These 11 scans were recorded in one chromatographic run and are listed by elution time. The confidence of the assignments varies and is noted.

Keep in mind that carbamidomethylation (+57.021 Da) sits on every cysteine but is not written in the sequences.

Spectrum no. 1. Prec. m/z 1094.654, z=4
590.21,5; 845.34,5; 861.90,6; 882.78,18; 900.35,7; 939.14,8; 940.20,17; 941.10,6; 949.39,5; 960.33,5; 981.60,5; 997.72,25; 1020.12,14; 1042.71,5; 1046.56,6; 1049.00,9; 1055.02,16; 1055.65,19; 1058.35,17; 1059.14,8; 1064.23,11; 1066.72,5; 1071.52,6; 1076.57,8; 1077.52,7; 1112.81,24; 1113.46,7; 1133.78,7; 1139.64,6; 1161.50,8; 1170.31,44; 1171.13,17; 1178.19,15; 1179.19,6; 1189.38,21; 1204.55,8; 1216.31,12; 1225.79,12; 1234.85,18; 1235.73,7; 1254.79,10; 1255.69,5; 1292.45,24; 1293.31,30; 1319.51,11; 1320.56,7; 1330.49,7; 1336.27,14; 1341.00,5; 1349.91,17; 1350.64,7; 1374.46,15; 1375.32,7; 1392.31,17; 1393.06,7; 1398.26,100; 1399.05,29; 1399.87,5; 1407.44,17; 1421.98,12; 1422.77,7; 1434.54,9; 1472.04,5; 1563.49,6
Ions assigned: {"940.20": "y16++", "997.72": "y17++", "1055.02": "y18++", "1112.81": "y19++", "1170.31": "y20++", "1234.85": "y21++", "1292.45": "y22++", "1349.91": "y23++", "1407.44": "y24++", "1020.12": "y26+++", "1058.35": "y27+++", "1216.31": "y31+++", "1254.79": "y32+++", "1374.46": "y35+++", "845.34": "b8", "960.33": "b9", "1204.55": "b11", "1319.51": "b12", "1434.54": "b13", "1563.49": "b14", "1071.52": "b10-H2O", "1398.26": "y36+++ or y24-H2O++", "1320.56": "b12 13C"}
Peptide call: LAADEDDDDEDDDEDDDEDDDDDDFDEEEAEEKAPVKK, 0.99

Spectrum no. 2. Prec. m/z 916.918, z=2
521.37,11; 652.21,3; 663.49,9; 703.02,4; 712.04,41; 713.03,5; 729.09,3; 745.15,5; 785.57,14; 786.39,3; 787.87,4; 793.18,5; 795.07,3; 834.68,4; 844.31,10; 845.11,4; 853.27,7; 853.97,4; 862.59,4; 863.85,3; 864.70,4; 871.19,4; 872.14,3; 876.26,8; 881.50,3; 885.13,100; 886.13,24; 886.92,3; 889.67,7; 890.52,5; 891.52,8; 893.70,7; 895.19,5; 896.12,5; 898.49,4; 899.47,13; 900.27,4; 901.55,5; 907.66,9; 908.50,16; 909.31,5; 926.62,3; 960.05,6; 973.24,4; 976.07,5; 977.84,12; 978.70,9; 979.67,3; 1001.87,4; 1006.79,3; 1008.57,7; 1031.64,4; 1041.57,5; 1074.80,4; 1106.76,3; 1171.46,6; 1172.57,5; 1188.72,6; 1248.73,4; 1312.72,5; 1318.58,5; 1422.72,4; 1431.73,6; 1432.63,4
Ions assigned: {"521.37": "y3", "907.66": "y7", "1008.57": "y8", "1171.46": "y9", "1318.58": "y10", "1431.73": "y11", "926.62": "b8", "1312.72": "b12", "1172.57": "y9 13C", "1432.63": "y11 13C"}
Peptide call: KGTDIM[+15.9949]YTGTLDCWR, 0.80; alternatively another sequence or form, 0.20

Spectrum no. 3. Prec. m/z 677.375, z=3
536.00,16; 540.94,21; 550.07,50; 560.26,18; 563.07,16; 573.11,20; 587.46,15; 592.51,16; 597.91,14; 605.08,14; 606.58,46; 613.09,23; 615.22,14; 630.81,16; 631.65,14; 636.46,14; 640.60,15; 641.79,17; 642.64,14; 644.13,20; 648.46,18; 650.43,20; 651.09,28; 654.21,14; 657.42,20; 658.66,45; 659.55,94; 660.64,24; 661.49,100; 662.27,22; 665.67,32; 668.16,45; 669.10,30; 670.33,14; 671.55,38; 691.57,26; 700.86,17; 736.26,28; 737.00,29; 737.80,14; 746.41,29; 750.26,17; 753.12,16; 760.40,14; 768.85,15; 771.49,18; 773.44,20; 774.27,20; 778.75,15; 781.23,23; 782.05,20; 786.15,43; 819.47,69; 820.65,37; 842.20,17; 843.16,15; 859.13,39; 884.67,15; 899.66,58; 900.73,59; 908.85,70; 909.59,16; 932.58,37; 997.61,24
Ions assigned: {"691.57": "y6", "819.47": "y8", "932.58": "y9", "587.46": "y11++", "908.85": "y16++", "550.07": "b9++", "606.58": "b10++", "842.20": "b15++", "671.55": "precursor-H2O+++", "820.65": "y8 13C"}
Peptide call: TIEELRDKILGATIENSK, 0.90

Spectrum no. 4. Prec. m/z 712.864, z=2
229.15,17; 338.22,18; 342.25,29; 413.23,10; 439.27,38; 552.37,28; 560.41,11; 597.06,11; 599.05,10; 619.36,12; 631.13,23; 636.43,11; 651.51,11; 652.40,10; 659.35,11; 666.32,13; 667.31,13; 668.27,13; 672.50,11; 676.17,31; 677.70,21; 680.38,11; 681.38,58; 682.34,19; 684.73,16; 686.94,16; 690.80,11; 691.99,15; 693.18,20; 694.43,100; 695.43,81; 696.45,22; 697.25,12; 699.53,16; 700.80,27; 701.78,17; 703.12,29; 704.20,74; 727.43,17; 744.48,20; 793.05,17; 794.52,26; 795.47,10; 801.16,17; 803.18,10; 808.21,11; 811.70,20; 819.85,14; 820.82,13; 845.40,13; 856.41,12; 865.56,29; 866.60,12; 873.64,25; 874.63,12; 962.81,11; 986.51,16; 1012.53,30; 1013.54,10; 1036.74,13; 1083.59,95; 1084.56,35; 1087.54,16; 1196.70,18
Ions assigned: {"338.22": "y2", "439.27": "y3", "552.37": "y4", "681.38": "y5", "794.52": "y6", "865.56": "y7", "1012.53": "y8", "1083.59": "y9", "1196.70": "y10", "599.05": "y10++", "229.15": "b2", "342.25": "b3", "413.23": "b4", "560.41": "b5", "744.48": "b7", "986.51": "b9", "1087.54": "b10", "727.43": "b7-NH3", "856.41": "b8-NH3", "704.20": "precursor-H2O++", "682.34": "y5 13C", "795.47": "y6 13C", "866.60": "y7 13C", "1013.54": "y8 13C", "1084.56": "y9 13C"}
Peptide call: NNIAM[+15.9949]ALELTYR, 0.99

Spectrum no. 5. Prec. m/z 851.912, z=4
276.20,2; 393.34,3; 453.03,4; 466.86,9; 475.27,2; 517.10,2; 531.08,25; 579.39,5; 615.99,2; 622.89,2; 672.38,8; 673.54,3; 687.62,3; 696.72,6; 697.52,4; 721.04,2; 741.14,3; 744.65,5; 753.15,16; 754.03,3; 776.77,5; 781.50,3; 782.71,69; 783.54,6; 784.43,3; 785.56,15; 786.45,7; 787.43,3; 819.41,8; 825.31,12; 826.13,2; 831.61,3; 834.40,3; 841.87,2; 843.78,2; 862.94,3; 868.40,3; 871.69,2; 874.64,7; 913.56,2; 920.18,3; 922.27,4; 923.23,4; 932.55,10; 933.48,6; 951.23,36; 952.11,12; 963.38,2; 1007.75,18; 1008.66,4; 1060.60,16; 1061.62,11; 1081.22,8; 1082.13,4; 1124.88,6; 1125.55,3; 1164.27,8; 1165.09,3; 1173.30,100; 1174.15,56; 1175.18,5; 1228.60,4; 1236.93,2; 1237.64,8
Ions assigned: {"951.23": "y17++", "1007.75": "y18++", "1081.22": "y19++", "1173.30": "y21++", "782.71": "y21+++", "825.31": "y22+++", "672.38": "b6", "785.56": "b7", "932.55": "b8", "466.86": "b8++", "1060.60": "b9", "531.08": "b9++", "753.15": "b13++", "673.54": "b6 13C", "786.45": "b7 13C", "933.48": "b8 13C", "1061.62": "b9 13C"}
Peptide call: FRAPEALFQPSFLGM[+15.9949]ESSGIHETTFNSIM[+15.9949]K, 0.90

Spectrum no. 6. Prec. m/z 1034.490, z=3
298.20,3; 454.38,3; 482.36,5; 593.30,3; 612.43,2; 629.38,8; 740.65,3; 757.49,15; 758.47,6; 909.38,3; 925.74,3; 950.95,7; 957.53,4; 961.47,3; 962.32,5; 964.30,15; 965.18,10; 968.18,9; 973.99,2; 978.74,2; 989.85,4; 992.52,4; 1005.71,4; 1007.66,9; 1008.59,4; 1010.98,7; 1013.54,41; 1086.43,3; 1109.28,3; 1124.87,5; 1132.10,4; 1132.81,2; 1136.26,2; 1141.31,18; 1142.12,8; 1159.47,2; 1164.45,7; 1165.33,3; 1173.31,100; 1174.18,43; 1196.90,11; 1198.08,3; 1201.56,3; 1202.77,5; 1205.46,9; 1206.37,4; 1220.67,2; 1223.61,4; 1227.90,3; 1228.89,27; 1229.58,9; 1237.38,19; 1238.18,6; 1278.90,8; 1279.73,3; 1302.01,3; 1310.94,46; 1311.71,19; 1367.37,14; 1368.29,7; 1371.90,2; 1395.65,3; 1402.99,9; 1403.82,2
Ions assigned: {"957.53": "y8", "1086.43": "y9", "1223.61": "y10", "950.95": "y17++", "1007.66": "y18++", "1173.31": "y21++", "1237.38": "y22++", "1310.94": "y23++", "1367.37": "y24++", "1402.99": "y25++", "298.20": "b3", "482.36": "b5", "629.38": "b6", "757.49": "b7", "1201.56": "b11", "1205.46": "y10-H2O", "1228.89": "y22-NH3++", "758.47": "b7 13C", "1206.37": "y10-H2O 13C"}
Peptide call: APEALFQPSFLGM[+15.9949]ESSGIHETTFNSIM[+15.9949]K, 0.90

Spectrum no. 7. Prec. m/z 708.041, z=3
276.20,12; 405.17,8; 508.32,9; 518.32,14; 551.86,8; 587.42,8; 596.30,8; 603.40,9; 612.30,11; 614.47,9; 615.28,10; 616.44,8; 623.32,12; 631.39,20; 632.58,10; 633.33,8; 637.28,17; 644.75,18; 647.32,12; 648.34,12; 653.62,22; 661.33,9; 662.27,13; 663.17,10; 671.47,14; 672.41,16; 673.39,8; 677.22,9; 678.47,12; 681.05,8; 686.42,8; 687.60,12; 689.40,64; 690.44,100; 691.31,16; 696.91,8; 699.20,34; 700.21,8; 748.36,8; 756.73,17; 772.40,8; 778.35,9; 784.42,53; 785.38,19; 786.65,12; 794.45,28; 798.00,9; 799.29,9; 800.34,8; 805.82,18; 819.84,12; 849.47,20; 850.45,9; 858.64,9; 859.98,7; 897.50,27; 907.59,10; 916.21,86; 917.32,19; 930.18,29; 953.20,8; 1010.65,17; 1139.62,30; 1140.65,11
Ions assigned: {"772.40": "y6", "637.28": "y10++", "858.64": "y14++", "916.21": "y15++", "508.32": "b4", "623.32": "b5", "849.47": "b7", "612.30": "b10++", "798.00": "b13++", "953.20": "b15++", "850.45": "b7 13C"}
Peptide call: YKDTDLLILFKEDYFAK, 0.90

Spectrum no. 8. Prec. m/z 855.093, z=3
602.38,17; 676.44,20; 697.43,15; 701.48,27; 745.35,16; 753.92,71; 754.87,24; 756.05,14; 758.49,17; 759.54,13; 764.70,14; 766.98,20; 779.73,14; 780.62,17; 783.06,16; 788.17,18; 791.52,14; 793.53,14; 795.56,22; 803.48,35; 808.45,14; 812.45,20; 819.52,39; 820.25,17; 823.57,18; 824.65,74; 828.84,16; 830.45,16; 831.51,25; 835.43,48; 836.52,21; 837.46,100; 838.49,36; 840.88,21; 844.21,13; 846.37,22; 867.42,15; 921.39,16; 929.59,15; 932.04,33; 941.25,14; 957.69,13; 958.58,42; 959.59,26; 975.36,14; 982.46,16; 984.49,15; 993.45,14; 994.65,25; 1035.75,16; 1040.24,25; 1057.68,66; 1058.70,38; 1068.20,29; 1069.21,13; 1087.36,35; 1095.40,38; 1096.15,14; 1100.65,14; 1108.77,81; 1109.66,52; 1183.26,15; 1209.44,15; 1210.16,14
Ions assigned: {"602.38": "y5", "701.48": "y6", "830.45": "y7", "958.58": "y8", "1057.68": "y9", "929.59": "y16++", "1108.77": "y19++", "835.43": "b7", "697.43": "b12++", "753.92": "b13++", "803.48": "b14++", "867.42": "b15++", "932.04": "b16++", "1095.40": "b19++", "1209.44": "b21++", "812.45": "y7-H2O or y14-H2O++", "836.52": "b7 13C", "959.59": "y8 13C", "1058.70": "y9 13C"}
Peptide call: AYIPNFESENNNIVQEVNLDLK, 0.90

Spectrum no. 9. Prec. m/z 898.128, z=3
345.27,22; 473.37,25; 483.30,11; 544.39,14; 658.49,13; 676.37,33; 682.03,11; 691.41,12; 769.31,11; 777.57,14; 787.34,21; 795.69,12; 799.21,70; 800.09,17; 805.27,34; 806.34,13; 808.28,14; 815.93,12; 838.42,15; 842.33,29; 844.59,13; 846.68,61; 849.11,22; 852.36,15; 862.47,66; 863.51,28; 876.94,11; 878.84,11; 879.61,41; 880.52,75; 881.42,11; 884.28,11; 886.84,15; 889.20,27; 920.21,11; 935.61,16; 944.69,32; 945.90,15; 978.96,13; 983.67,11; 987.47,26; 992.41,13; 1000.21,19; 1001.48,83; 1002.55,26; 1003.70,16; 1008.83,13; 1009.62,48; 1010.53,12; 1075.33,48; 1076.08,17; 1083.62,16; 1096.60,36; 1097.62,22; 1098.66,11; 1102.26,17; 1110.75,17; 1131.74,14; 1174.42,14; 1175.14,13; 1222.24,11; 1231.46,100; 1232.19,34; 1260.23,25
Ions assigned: {"345.27": "y3", "473.37": "y4", "544.39": "y5", "691.41": "y6", "862.47": "y8", "1009.62": "y9", "1096.60": "y10", "846.68": "y16++", "676.37": "b7", "799.21": "b16++", "842.33": "b17++", "1075.33": "b21++", "1110.75": "b22++", "1231.46": "b24++", "1222.24": "b24-H2O++", "787.34": "b8-H2O or y7-H2O", "805.27": "y7 or b8", "935.61": "b19-H2O++ or y18-H2O++", "944.69": "y18++ or b19++", "1001.48": "b10 or b20++", "863.51": "y8 13C", "1010.53": "y9 13C", "1097.62": "y10 13C"}
Peptide call: LTGGFTVEPVPEGAQLSFGNFAQLGR, 0.90

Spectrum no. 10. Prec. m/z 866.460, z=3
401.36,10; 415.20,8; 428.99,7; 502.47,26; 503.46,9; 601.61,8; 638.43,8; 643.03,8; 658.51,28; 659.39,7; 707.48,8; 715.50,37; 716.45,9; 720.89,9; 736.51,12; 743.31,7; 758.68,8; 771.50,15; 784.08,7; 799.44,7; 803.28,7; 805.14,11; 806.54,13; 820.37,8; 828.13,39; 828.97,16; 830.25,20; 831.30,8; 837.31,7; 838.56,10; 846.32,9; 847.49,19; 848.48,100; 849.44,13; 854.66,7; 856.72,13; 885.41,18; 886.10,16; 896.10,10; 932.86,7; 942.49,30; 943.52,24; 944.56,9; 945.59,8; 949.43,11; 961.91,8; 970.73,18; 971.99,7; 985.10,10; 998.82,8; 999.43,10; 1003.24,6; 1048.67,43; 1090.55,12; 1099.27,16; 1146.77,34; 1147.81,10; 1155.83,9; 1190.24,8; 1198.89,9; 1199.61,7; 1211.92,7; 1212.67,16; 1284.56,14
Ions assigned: {"401.36": "y3", "502.47": "y4", "601.61": "y5", "658.51": "y6", "715.50": "y7", "1284.56": "b13", "643.03": "b13++", "771.50": "b15++", "828.13": "b16++", "885.41": "b17++", "970.73": "b19++", "999.43": "b20++", "1048.67": "b21++", "1099.27": "b22++", "1155.83": "b23++", "638.43": "b7-H2O", "838.56": "b9-H2O", "1146.77": "b23-H2O++", "503.46": "y4 13C", "659.39": "y6 13C", "716.45": "y7 13C"}
Peptide call: TVGSPDVTVEEAVEQIDIGGVTLLR, 0.99

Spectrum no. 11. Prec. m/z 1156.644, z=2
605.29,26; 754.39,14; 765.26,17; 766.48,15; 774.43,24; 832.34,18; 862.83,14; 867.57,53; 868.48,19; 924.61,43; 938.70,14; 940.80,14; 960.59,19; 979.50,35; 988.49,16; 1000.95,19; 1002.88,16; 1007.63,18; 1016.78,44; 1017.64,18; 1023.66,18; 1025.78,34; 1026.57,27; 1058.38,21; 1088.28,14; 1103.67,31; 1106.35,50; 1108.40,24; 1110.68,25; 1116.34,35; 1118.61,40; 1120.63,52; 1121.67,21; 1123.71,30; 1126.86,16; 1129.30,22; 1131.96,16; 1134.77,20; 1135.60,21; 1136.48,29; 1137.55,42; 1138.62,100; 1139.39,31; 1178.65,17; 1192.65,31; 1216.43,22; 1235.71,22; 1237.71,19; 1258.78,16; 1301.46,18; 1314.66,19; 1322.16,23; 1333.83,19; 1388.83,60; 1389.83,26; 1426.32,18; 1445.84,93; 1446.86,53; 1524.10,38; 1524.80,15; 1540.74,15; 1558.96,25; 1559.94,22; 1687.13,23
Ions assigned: {"605.29": "y5", "979.50": "y8", "1135.60": "y10", "1192.65": "y11", "1388.83": "y13", "1445.84": "y14", "1558.96": "y15", "754.39": "b8", "867.57": "b9", "924.61": "b10", "1120.63": "b12", "1333.83": "b15", "1118.61": "y10-NH3", "1103.67": "b12-NH3", "868.48": "b9 13C", "1121.67": "b12 13C", "1389.83": "y13 13C", "1446.86": "y14 13C", "1559.94": "y15 13C"}
Peptide call: GLIAEAAQLGPVGGVFNLAM[+15.9949]VLR, 0.90

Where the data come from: The sample was sourced from Equus caballus. Digestion of the proteins employed trypsin. Source instrument: Orbitrap Fusion. Fragment m/z values are accurate only to about 0.5.